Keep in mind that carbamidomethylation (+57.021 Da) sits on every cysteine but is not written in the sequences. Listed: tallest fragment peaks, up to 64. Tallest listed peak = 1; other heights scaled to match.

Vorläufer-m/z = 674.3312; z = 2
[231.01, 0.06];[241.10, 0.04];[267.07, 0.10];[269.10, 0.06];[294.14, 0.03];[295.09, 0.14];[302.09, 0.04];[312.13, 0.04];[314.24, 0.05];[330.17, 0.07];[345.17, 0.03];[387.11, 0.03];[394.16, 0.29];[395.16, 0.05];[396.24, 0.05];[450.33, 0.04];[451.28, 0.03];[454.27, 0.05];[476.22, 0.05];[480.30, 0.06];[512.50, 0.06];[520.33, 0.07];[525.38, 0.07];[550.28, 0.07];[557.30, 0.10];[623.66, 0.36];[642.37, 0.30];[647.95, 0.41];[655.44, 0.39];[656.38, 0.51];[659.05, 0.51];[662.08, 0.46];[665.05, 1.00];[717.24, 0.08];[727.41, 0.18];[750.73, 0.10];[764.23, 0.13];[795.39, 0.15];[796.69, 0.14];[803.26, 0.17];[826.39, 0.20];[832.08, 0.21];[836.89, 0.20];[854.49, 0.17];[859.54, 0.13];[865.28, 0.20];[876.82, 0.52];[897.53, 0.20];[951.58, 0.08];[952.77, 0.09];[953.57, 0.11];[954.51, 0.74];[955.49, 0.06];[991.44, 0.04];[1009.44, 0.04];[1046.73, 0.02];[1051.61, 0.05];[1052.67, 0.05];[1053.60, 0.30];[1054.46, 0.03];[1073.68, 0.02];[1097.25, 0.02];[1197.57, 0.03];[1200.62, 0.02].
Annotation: 665.05 = precursor-18^2, 954.51 = y9, 1053.60 = y10, 394.16 = b3, 897.53 = y8, 727.41 = y6, 295.09 = b2, 267.07 = a2, 955.49 = y9 iso1, 480.30 = a5, 454.27 = y4, 395.16 = b3 iso1, 991.44 = b9-18, 1009.44 = b9, 451.28 = b4, 1054.46 = y10 iso1, 1197.57 = b11, 1200.62 = y11
Interpretation: M[Oxidation]FVGGLSWDTSK[Label:2H(4)] (very strong)
Formula: C60H86[2H]4N14O19S; Calculated monoisotopic mass: 1346.6478 Da; Precursor mass error: +0.0 ppm; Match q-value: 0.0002; Species: Homo sapiens; Observed mass: 1346.648 Da

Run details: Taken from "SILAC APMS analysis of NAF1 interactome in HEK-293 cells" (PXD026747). The specimen is from Homo sapiens. Recorded for this sample: strain: Flp-In T-REx 293; material: cells; time: 3 h induction. The protease used was trypsin. Instrument used: LTQ Orbitrap Elite. The fragment scans are low resolution (about ±0.5 m/z).